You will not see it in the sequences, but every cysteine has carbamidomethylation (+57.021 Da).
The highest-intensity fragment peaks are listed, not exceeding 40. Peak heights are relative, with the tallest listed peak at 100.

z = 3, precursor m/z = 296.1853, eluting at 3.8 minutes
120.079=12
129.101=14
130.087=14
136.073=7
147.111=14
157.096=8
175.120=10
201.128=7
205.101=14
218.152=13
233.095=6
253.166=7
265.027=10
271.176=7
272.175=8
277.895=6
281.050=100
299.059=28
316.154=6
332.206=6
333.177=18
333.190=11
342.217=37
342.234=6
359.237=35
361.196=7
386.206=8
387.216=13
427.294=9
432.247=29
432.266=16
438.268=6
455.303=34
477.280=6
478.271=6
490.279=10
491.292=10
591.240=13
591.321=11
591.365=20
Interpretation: KAAALVDAK
How sure: 0.99
Other contenders: -
PTMs: none | Bonds covered: 6 of 8 | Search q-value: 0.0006 | Species: Strongyloides stercoralis | Measured neutral mass: 885.534 Da | Order not fixed by the main ion series: K1-A3
Fragment ions: 147.111 is y1; 218.152 is y2; 333.177 is y3; 432.247 is y4; 271.176 is b3; 342.217 is b4; 455.303 is b5; 129.101 is y1-18; 130.087 is y1-17; 316.154 is y3-17; 253.166 is b3-18; 438.268 is b5-17

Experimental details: The sample was obtained from Strongyloides stercoralis. Sample details: material: infective third-stage larvae (iL3); time: 3 days agar plate culture; extract: RapiGest SF in TEAB lysate, tryptic digest. The protease used was trypsin. The spectra were recorded on TripleTOF 5600.